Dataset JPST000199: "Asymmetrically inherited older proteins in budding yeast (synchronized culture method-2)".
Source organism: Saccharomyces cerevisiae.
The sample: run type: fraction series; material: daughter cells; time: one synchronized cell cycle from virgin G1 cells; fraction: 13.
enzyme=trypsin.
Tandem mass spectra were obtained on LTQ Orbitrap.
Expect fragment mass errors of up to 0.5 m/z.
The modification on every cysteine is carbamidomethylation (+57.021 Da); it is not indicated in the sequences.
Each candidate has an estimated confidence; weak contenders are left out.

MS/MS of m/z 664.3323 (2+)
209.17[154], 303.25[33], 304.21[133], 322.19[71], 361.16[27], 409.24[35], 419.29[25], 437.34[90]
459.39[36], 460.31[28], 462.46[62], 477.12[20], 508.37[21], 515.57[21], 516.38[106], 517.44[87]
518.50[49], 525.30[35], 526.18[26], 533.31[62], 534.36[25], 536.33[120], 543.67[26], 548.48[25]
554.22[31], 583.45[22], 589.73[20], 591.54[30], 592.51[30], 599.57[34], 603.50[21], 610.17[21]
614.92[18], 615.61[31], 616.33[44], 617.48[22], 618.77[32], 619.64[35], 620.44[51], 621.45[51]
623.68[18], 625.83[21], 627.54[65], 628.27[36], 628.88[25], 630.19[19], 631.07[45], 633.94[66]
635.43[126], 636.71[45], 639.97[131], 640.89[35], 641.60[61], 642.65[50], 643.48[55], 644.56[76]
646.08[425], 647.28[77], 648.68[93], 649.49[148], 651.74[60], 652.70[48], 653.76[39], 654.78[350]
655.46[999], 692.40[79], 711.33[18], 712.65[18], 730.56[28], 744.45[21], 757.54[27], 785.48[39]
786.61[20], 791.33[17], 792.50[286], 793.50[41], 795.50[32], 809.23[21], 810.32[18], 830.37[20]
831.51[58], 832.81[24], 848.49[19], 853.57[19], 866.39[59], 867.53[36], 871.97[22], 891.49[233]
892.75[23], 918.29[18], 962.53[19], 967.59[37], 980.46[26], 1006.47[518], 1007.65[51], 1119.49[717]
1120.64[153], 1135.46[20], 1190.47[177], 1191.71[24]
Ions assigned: {"655.46": "p-H2O++", "1119.49": "y9+", "1006.47": "y8+", "792.50": "y6+", "891.49": "y7+", "1190.47": "y10+", "209.17": "b2+", "1120.64": "y9+ isotope", "649.49": "b6-H2O+", "304.21": "b3-H2O+", "536.33": "b5+", "516.38": "y4-NH3+", "437.34": "b4+", "322.19": "b3+", "533.31": "y4+", "866.39": "b8+", "1007.65": "y8+ isotope", "793.50": "y6+ isotope", "967.59": "b9+", "867.53": "b8+ isotope", "409.24": "a4+", "795.50": "b7+", "361.16": "y2+", "419.29": "b4-H2O+", "534.36": "y4+ isotope", "508.37": "a5+", "848.49": "b8-H2O+"}
Sequence: HAIDVMQATWR, 99%
Monoisotopic mass: 1326.6503 Da; Explained intensity: 56%; Source protein: 3',5'-cyclic-nucleotide phosphodiesterase 2 (PDE2, P06776); Protein positions: 269-279